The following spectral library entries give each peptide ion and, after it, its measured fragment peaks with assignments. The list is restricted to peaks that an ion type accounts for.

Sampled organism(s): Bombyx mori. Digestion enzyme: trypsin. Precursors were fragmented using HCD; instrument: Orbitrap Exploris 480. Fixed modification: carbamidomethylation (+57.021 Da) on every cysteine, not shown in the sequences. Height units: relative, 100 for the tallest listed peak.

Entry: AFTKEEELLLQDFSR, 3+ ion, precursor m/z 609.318
• 158.093 : 4% <y_1-NH3>
• 175.119 : 20% <y_1>
• 191.118 : 19% <a_2>
• 199.181 : 10% <internal LL-CO>
• 212.140 : 3% <internal TK-H2O>
• 219.113 : 9% <b_2>
• 227.176 : 5% <internal LL>
• 230.150 : 9% <internal TK>
• 235.108 : 3% <internal FS>
• 241.082 : 3% <internal EE-H2O>
• 242.151 : 10% <internal LQ>
• 244.094 : 5% <internal QD>
• 245.126 : 7% <y_2-NH3>
• 259.095 : 2% <internal EE>
• 262.151 : 12% <y_2>
• 289.157 : 2% <b_5 2+>
• 317.651 : 6% <y_5-H2O 2+>
• 326.657 : 2% <y_5 2+>
• 345.161 : 3% <b_6-NH3 2+>
• 357.176 : 5% <internal LQD>
• 372.175 : 2% <internal EEL>
• 383.198 : 4% <y_6 2+>
• 388.135 : 4% <internal EEE>
• 392.193 : 4% <y_3-NH3>
• 409.220 : 41% <y_3>
• 418.194 : 2% <b_7 2+>
• 430.242 : 2% <b_4-H2O>
• 501.220 : 5% <internal EEEL>
• 507.223 : 2% <y_4-NH3>
• 516.231 : 3% <internal KEEE>
• 524.247 : 54% <y_4>
• 559.289 : 5% <b_5-H2O>
• 577.298 : 6% <b_5>
• 634.294 : 9% <y_5-H2O>
• 635.282 : 24% <y_5-NH3>
• 652.306 : 100% <y_5>
• 706.340 : 7% <b_6>
• 747.376 : 2% <y_6-H2O>
• 748.368 : 4% <y_6-NH3>
• 765.390 : 80% <y_6>
• 807.390 : 3% <a_7>
• 817.379 : 7% <b_7-H2O>
• 835.385 : 43% <b_7>
• 878.472 : 22% <y_7>
• 930.465 : 11% <b_8-H2O>
• 948.470 : 43% <b_8>
• 1033.556 : 3% <a_9>
• 1043.542 : 4% <b_9-H2O>
• 1061.552 : 16% <b_9>
Estimated probability: 0.99

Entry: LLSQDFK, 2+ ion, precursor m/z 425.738
• 101.071 : 4% <imm Q>
• 120.081 : 8% <imm F>
• 129.102 : 31% <y_1-H2O>
• 130.086 : 22% <y_1-NH3>
• 147.113 : 39% <y_1>
• 199.181 : 100% <a_2>
• 201.123 : 2% <internal LS>
• 216.098 : 20% <internal SQ>
• 227.176 : 14% <b_2>
• 244.094 : 4% <internal QD>
• 276.172 : 6% <y_2-H2O>
• 294.182 : 56% <y_2>
• 313.115 : 2% <internal SQD-H2O>
• 331.125 : 46% <internal SQD>
• 409.210 : 19% <y_3>
• 444.211 : 6% <internal LSQD>
• 478.197 : 5% <internal SQDF>
• 519.261 : 3% <y_4-H2O>
• 520.245 : 6% <y_4-NH3>
• 537.266 : 6% <y_4>
• 624.299 : 97% <y_5>
• 719.371 : 7% <y_6-H2O>
• 737.384 : 37% <y_6>
Estimated probability: 0.98

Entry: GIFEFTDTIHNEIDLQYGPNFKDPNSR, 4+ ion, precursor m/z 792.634
• 221.129 : 4% <internal FT-CO>
• 229.119 : 3% <internal ID>
• 231.115 : 3% <internal FT-H2O>
• 242.150 : 3% <internal LQ>
• 249.124 : 48% <internal FT>
• 252.110 : 3% <internal HN>
• 262.151 : 2% <y_2>
• 277.119 : 44% <internal FE>
• 318.132 : 3% <internal TDT>
• 318.182 : 14% <b_3>
• 357.177 : 3% <internal NEI>
• 359.172 : 2% <y_3-NH3>
• 364.153 : 2% <internal FTD>
• 419.232 : 3% <a_4>
• 424.187 : 3% <internal FEF>
• 447.221 : 3% <b_4>
• 456.222 : 3% <y_4-NH3>
• 465.198 : 3% <internal FTDT>
• 473.248 : 100% <y_4>
• 529.259 : 4% <y_9-NH3 2+>
• 537.771 : 15% <y_9 2+>
• 566.285 : 20% <y_10 2+>
• 588.275 : 14% <y_5>
• 602.291 : 3% <internal PNFKD>
• 647.815 : 11% <y_11 2+>
• 703.334 : 6% <y_12-NH3 2+>
• 711.848 : 3% <y_12 2+>
• 715.341 : 8% <y_18 3+>
• 716.366 : 12% <y_6>
• 768.384 : 5% <y_13 2+>
• 768.885 : 6% <y_13 2+ isotope>
• 825.897 : 3% <y_14 2+>
• 858.747 : 3% <y_22 3+>
• 863.439 : 8% <y_7>
• 882.434 : 3% <y_15 2+>
• 907.765 : 7% <y_23 3+>
• 946.956 : 3% <y_16 2+>
• 960.455 : 2% <y_8-NH3>
• 977.472 : 5% <y_8>
• 995.469 : 3% <y_17-NH3 2+>
• 1003.980 : 7% <y_17 2+>
• 1057.508 : 3% <y_9-NH3>
• 1072.522 : 16% <y_18 2+>
• 1074.535 : 18% <y_9>
• 1114.536 : 4% <y_10-NH3>
• 1131.557 : 26% <y_10>
• 1179.566 : 4% <y_20 2+>
• 1294.615 : 15% <y_11>
• 1422.675 : 3% <y_12>
• 1423.690 : 3% <y_12 isotope>
• 1535.742 : 3% <y_13>
• 1650.799 : 2% <y_14>
Estimated probability: 0.99